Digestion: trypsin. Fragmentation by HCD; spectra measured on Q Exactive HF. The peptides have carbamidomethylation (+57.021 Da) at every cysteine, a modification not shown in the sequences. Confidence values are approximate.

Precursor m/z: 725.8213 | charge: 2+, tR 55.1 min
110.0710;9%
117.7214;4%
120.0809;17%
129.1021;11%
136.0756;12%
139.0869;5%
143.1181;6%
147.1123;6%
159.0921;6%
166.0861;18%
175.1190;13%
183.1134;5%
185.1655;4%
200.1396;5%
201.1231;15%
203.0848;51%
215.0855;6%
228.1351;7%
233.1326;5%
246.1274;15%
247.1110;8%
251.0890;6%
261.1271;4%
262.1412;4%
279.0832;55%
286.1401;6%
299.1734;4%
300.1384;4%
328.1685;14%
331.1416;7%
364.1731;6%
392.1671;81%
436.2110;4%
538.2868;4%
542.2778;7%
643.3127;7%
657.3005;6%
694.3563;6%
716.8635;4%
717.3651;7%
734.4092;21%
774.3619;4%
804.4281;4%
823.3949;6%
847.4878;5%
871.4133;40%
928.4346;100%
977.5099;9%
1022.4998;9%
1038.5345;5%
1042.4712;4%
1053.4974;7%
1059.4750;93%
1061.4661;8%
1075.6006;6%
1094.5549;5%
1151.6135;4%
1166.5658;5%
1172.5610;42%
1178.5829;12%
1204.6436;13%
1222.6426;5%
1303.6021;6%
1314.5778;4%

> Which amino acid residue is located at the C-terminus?
Arginine, symbol R.

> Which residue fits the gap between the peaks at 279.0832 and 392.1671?
With a residue mass of 113.0841, leucine or isoleucine (L/I) matches the gap of 113.0839.

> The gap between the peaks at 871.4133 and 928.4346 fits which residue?
Between the peaks lies a gap of 57.0213, matching glycine (G), for which the residue mass is 57.0215.

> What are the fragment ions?
175.1190	y1 +R
542.2778	y4 +GFY
774.3619	y6 +MT
871.4133	y7 +P
436.2110	y7 2+
928.4346	y8 +G
1059.4750	y9 +M
1172.5610	y10 +L
1303.6021	y11 +M
279.0832	b2 +M[Oxidation]M
392.1671	b3 +L
215.0855	b2-CH4SO
328.1685	b3-CH4SO
251.0890	a2
364.1731	a3
120.0809	F immonium
136.0756	Y immonium

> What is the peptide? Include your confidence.
1) M[Oxidation]MLMGPMTGFYR [85%]
2) MM[Oxidation]LMGPMTGFYR [15%]
Same sequence; the site is what is uncertain.
Further peaks fit a co-eluting peptide: VM[Oxidation]EDLLPVYIDK [z=2] - y1 147.1123, b2 247.1110, y2 262.1412, y4 538.2868, y6 734.4092, y7 847.4878, y9 1075.6006, y10 1204.6436